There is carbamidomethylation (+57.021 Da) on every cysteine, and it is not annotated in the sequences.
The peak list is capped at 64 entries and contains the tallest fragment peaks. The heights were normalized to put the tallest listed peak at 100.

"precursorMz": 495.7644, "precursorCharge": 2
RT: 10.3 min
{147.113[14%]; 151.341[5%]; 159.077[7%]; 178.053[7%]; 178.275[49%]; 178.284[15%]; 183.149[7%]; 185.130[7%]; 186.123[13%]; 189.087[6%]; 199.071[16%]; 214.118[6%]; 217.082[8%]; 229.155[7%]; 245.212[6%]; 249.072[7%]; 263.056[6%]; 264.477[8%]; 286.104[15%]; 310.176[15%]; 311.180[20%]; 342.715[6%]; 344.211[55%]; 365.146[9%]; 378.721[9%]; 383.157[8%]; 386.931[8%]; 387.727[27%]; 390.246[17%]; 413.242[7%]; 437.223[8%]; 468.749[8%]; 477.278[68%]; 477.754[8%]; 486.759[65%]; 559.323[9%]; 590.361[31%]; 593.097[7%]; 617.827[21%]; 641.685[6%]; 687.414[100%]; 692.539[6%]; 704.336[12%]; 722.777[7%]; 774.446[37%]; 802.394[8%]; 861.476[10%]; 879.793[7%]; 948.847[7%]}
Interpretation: ESSPLSSRK (high, 99%)
Elemental formula: C40H71N13O16 | Theoretical neutral mass: 989.5142 Da | Precursor mass error: +0.1 ppm | Matched intensity: 60% | Backbone bonds with an ion: 7 of 8 | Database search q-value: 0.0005 | Protein match: Phosphatidate phosphatase LPIN1 (LPIN1, Q14693) | Location: 292-300 | Organism: Homo sapiens | Observed mass: 989.514 Da
Fragment matches: 147.11 = y1; 189.09 = a2; 199.07 = b2-H2O; 217.08 = b2; 286.10 = b3-H2O; 344.21 = y6++; 378.72 = y7-H2O++; 383.16 = b4-H2O; 387.73 = y7++; 390.25 = y3; 477.28 = y4; 486.76 = prec-H2O++; 590.36 = y5; 687.41 = y6; 774.45 = y7; 861.48 = y8

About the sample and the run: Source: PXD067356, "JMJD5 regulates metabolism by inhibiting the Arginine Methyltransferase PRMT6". The study's record names Homo sapiens and Mus musculus. Experimental condition: genotype: JMJD5 catalytically dead mutant. Digested with trypsin. Acquisition details: instrument Orbitrap Fusion Lumos, fragmentation HCD.